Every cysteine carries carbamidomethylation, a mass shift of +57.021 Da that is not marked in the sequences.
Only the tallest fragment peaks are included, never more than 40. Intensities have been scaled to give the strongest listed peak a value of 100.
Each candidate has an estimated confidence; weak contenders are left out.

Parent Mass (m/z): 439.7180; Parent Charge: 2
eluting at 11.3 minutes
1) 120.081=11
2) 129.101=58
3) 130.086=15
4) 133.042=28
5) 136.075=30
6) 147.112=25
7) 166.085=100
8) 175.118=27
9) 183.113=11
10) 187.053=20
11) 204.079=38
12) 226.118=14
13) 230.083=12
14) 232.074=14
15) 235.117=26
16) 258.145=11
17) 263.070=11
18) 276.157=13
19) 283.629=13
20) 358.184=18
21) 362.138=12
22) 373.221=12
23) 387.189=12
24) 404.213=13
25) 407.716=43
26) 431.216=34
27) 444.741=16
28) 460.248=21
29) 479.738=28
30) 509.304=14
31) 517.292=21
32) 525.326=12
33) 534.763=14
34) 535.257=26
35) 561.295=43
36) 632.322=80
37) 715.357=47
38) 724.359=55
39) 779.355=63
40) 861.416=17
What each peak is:
- 129.101: y1-H2O
- 130.086: y1-NH3
- 147.112: y1
- 183.113: b2-CH4SO
- 258.145: y2-H2O
- 276.157: y2
- 362.138: b3
- 387.189: y3-NH3
- 404.213: y3
- 407.716: parent-CH4SO++
- 517.292: y4
- 632.322: y5
- 715.357: y6-CH4SO
- 779.355: y6
Proposed peptides:
1. VM[+15.9949]DLQEK (99%)
Molecular formula: C36H63N9O14S
Explained intensity: 39%
Cleavages seen: 6 of 6
Source protein: Transcription termination factor 2 (CELE_T23H2.3, P91494)
Protein positions: 957-963
Species: Caenorhabditis elegans
Order taken from the database: none

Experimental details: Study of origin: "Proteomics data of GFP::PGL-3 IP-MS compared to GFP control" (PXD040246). The sample was taken from Caenorhabditis elegans. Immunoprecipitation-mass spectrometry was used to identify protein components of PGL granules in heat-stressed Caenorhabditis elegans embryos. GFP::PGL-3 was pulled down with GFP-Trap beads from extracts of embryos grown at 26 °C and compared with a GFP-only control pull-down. The sample: material: embryos; treatment: heat stress (26 °C); extract: GFP-Trap immunoprecipitation. For digestion, trypsin was used. Instrument = Orbitrap Exploris 480; fragmentation = HCD.